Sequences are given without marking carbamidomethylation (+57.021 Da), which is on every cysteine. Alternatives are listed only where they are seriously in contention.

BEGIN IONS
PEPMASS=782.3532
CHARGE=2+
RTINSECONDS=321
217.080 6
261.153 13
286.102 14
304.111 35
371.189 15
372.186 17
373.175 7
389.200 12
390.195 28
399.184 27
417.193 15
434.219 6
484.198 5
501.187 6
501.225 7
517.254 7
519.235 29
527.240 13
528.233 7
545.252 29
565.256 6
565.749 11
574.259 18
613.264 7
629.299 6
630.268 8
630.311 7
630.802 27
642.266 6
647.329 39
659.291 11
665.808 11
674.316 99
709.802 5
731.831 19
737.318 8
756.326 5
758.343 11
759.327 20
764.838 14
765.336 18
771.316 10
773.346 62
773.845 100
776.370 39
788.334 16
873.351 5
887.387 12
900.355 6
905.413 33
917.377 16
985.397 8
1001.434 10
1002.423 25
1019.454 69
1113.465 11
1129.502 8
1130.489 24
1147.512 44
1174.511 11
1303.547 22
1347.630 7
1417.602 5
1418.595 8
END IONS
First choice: TDSLQNEEKEENK (prob. 99%)
Chemical formula: C62H102N18O29
Monoisotopic mass: 1562.7060 Da
Mass error: -9.1 ppm
Explained intensity: 84%
Bond coverage: 12 of 12
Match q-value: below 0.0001
Observed mass: 1562.692 Da
Peak assignments: 261.153 (y2) | 390.195 (y3) | 519.235 (y4) | 647.329 (y5) | 776.370 (y6) | 905.413 (y7) | 1019.454 (y8) | 1147.512 (y9) | 574.259 (y9 2+) | 630.802 (y10 2+) | 1347.630 (y11) | 674.316 (y11 2+) | 731.831 (y12 2+) | 217.080 (b2) | 304.111 (b3) | 417.193 (b4) | 545.252 (b5) | 659.291 (b6) | 788.334 (b7) | 917.377 (b8) | 1174.511 (b10) | 1303.547 (b11) | 1417.602 (b12) | 372.186 (y3-H2O) | 501.225 (y4-H2O) | 1002.423 (y8-NH3) | 1129.502 (y9-H2O) | 1130.489 (y9-NH3) | 565.256 (y9-H2O 2+) | 565.749 (y9-NH3 2+) | 665.808 (y11-NH3 2+) | 286.102 (b3-H2O) | 399.184 (b4-H2O) | 527.240 (b5-H2O) | 642.266 (b6-NH3) | 771.316 (b7-NH3) | 900.355 (b8-NH3) | 389.200 (a4) | 517.254 (a5) | 773.346 (p-H2O 2+) | 773.845 (p-NH3 2+) | 501.187 (int QNEE) | 1418.595 (b12 iso1)

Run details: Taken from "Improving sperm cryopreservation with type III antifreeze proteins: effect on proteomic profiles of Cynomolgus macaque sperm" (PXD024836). Conditions of this sample: organism: Macaca fascicularis; material: sperm. Enzymatic digestion was performed using trypsin. Measurements were performed with timsTOF Pro as the instrument.